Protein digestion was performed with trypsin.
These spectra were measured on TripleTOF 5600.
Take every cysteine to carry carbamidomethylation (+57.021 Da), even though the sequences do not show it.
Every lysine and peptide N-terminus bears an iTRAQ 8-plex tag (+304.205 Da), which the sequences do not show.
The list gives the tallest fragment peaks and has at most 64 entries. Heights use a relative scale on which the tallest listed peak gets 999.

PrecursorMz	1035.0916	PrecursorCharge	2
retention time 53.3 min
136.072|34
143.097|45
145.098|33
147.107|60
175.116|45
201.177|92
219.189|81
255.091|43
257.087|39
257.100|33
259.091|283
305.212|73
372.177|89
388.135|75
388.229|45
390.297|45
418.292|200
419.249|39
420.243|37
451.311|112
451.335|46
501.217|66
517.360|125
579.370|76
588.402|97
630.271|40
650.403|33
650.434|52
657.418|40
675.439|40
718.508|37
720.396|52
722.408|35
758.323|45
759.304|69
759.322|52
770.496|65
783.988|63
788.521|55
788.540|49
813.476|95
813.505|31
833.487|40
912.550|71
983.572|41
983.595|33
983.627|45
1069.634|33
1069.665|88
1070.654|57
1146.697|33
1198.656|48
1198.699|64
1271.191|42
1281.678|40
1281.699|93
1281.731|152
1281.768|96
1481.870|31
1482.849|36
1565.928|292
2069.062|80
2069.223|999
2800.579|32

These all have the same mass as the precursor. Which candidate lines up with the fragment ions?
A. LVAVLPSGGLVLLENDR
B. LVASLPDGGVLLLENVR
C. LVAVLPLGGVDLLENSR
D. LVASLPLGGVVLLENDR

It's B: LVASLPDGGVLLLENVR. Ion matches (b and y): 4 for A, 9 for B, 4 for C and 7 for D.

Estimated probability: 0.99
Labelled peaks:
175.116	y1+
305.212	whole tag
388.229	y3+
390.297	a1+
418.292	b1+
517.360	b2+
588.402	b3+
657.418	b4-H2O+
675.439	b4+
770.496	b5-H2O+
788.521	b5+
1069.634	y10+
1281.731	y12+
2069.223	prec+